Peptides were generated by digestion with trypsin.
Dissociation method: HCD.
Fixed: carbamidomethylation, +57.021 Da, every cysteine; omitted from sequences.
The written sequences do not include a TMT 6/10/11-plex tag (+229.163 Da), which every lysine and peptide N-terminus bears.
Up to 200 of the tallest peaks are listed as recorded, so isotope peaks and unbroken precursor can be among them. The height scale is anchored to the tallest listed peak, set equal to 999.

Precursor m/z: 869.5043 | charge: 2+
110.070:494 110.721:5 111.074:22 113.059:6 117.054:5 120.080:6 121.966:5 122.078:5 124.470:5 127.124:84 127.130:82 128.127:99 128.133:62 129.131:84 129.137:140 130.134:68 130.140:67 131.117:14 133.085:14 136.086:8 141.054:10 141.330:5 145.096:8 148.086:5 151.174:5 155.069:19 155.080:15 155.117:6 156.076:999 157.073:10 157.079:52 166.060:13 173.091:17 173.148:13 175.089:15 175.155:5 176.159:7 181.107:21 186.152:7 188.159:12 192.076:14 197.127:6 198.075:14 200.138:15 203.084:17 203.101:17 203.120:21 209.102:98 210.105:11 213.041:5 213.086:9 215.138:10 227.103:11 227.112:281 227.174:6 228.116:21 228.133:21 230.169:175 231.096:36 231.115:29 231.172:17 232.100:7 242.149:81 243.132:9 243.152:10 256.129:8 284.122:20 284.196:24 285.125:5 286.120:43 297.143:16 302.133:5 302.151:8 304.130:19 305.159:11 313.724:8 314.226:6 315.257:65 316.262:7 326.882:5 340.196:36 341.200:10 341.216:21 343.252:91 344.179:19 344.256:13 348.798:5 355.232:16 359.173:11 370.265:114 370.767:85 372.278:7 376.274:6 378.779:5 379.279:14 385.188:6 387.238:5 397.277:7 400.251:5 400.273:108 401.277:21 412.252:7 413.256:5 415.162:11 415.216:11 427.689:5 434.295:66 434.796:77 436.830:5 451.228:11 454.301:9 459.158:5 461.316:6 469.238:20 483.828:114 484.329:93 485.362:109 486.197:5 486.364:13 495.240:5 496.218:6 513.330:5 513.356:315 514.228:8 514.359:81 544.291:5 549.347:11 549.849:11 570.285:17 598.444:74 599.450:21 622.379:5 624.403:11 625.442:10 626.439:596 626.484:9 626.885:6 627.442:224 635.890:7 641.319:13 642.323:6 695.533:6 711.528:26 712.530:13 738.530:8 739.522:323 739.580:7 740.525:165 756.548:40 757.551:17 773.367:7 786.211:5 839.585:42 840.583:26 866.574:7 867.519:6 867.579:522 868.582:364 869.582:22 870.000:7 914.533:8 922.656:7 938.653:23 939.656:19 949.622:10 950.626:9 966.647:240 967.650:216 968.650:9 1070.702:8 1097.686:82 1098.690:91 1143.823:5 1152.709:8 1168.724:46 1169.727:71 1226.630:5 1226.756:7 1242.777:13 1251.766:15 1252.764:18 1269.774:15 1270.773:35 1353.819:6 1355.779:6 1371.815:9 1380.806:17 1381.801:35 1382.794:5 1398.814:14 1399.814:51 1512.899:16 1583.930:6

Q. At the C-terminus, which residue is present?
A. H, that is, histidine.

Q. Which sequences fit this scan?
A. IGLIIQVMATELAH
Est. probability: 99%

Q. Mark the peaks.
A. y1 +H = 156.08 | y2 +A = 227.11 | y3 +L = 340.20 | y4 +E = 469.24 | y5 +T = 570.29 | y6 +A = 641.32 | b1 +I = 343.25 | b2 +G = 400.27 | b3 +L = 513.36 | b4 +I = 626.44 | b5 +I = 739.52 | b6 +Q = 867.58 | b7 +V = 966.65 | b8 +M = 1097.69 | b9 +A = 1168.72 | b10 +T = 1269.77 | b11 +E = 1398.81 | y2-H2O = 209.10 | y4-H2O = 451.23 | b7-NH3 = 949.62 | b10-H2O = 1251.77 | b11-H2O = 1380.81 | a1 = 315.26 | a2 = 372.28 | a3 = 485.36 | a4 = 598.44 | a5 = 711.53 | a6 = 839.59 | a7 = 938.65 | int AT-CO = 145.10 | int AT-H2O = 155.08 | int AT = 173.09 | int MA-CO = 175.09 | int QV-CO = 200.14 | int MA = 203.08 | int TE-CO = 203.10 | int VM-CO = 203.12 | int TE-H2O = 213.09 | int EL-CO = 215.14 | int LI = 227.17 | int QV = 228.13 | int TE = 231.10 | int VM = 231.12 | int IQ = 242.15 | int EL = 243.13 | int ATE-H2O = 284.12 | int GLI = 284.20 | int MAT-H2O = 286.12 | int ATE = 302.13 | int VMA = 302.15 | int MAT = 304.13 | int IQV = 341.22 | int TEL = 344.18 | int IIQ = 355.23 | int QVM = 359.17 | int GLII = 397.28 | int ATEL = 415.22 | int IIQV = 454.30 | imm H = 110.07 | cleaved tag = 230.17 | reporter ion = 127.12 | reporter ion = 127.13 | reporter ion = 128.13 | reporter ion = 128.13 | reporter ion = 129.13 | reporter ion = 129.14 | reporter ion = 130.13 | reporter ion = 130.14 | imm H M+1 = 111.07 | y1 M+1 = 157.08 | y2-H2O M+1 = 210.11 | y2 M+1 = 228.12 | cleaved tag M+1 = 231.17 | int TE M+1 = 232.10 | int IQ M+1 = 243.15 | int ATE-H2O M+1 = 285.13 | a1 M+1 = 316.26 | y3 M+1 = 341.20 | b1 M+1 = 344.26 | b2 M+1 = 401.28 | a3 M+1 = 486.36 | b3 M+1 = 514.36 | a4 M+1 = 599.45 | b4 M+1 = 627.44 | y6 M+1 = 642.32 | a5 M+1 = 712.53 | b5 M+1 = 740.53 | a6 M+1 = 840.58 | b6 M+1 = 868.58 | b6 M+2 = 869.58 | a7 M+1 = 939.66 | b7-NH3 M+1 = 950.63 | b7 M+1 = 967.65 | b7 M+2 = 968.65 | b8 M+1 = 1098.69 | b10-H2O M+1 = 1252.76

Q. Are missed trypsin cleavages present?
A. Missed sites: 0.

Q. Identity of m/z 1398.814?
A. The peak at m/z 1398.814 is assigned to b11, which represents the first 11 residues (IGLIIQVMATE), charge 1+.